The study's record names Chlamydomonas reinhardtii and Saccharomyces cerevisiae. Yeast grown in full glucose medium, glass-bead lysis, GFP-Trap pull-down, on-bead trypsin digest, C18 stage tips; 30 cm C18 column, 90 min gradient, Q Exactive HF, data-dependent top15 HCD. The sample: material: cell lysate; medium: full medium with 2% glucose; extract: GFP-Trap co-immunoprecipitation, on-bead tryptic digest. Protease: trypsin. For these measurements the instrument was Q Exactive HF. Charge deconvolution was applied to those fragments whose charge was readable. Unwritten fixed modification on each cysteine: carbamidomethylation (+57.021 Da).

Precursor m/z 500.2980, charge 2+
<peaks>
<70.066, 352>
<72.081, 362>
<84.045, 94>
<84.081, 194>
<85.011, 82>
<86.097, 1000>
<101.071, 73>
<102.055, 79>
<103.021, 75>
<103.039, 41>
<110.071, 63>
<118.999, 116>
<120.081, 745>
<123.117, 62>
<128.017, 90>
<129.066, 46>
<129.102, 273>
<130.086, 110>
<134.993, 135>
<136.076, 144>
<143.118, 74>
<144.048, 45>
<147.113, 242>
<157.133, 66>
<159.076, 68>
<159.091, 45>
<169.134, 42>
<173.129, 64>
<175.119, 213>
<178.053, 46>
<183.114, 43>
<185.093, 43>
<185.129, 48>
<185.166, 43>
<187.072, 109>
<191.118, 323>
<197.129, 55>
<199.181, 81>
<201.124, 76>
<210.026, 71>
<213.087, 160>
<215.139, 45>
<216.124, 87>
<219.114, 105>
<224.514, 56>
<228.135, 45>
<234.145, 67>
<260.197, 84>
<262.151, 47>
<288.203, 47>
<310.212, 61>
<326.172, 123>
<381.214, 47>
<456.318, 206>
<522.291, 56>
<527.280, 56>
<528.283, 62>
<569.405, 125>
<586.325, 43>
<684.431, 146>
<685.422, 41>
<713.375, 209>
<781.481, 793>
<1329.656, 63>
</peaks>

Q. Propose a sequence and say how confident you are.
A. FAPDLPVLK
Assignment confidence: secure

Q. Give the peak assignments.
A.
* 86.097 = L/I immonium
* 781.481 = y7
* 120.081 = F immonium
* 72.081 = V immonium
* 70.066 = P immonium
* 191.118 = a2
* 129.102 = y1-H2O
* 147.113 = y1
* 456.318 = y4
* 84.081 = K-NH3 immonium
* 213.087 = internal PD
* 684.431 = y6
* 569.405 = y5
* 326.172 = internal PDL
* 130.086 = y1-NH3
* 219.114 = b2
* 260.197 = y2
* 310.212 = internal LPV
* 522.291 = internal PDLPV
* 197.129 = internal PV
* 185.093 = internal PD-CO
* 169.134 = internal PV-CO